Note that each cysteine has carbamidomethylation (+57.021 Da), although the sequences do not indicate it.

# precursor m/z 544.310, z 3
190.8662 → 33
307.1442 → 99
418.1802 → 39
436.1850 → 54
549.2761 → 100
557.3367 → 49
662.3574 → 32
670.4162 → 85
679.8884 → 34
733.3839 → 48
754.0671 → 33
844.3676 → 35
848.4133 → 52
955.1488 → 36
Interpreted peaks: 307.1442: y(2); 436.1850: y(3); 549.2761: y(4); 662.3574: y(5); 733.3839: y(6); 848.4133: y(7); 557.3367: b(5); 670.4162: b(6); 418.1802: y(3)-H2O
Potential peptides:
* KLSLDIIDAIIECK [almost certain, 99%]
Modifications: only the fixed ones
Share of listed intensity explained: 77%
Backbone bonds with an ion: 8 of 13
Residues the ladder does not order: K1-D5, C13-K14

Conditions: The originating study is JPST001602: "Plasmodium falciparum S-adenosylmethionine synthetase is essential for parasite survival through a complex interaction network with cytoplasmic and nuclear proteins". Digestion of the proteins employed trypsin. MS/MS fragmentation: HCD.